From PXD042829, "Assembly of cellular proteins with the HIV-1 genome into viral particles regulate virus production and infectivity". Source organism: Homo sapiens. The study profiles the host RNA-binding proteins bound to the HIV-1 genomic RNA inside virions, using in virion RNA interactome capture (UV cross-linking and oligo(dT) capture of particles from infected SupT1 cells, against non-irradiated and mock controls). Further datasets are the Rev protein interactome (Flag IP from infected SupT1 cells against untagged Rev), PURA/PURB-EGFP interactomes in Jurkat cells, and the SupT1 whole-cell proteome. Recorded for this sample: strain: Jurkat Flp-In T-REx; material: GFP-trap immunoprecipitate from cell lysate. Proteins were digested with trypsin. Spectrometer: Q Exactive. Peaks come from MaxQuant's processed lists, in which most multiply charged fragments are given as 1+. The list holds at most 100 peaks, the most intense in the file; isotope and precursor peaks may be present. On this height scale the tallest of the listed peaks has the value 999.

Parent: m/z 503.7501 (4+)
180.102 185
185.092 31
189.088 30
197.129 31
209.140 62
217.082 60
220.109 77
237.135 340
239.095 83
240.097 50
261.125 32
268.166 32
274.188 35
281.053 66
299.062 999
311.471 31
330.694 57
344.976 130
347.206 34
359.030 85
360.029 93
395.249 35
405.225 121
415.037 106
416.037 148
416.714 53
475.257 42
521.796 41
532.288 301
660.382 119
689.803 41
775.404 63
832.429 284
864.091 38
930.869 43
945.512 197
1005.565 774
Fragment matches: 532.288 (y5+), 832.429 (y8+), 945.512 (y9+), 660.382 (y6+), 775.404 (y7+), 330.694 (y6++), 416.714 (y8++), 475.257 (y4+), 347.206 (y3+), 261.125 (b2+), 197.129 (b2-CH4SO+)
What it could be:
1. LM[Oxidation]EM[Oxidation]SKDSLLGDKGQTAR - 90%
Formula: C81H142N24O31S2 | Calculated monoisotopic mass: 2010.9714 Da | Share of listed intensity explained: 24% | Cleavages seen: 8 of 17 | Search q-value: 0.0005 | Protein's organism: Homo sapiens | Stretches of unproven order: L1-M2, E3-L9, T16-R18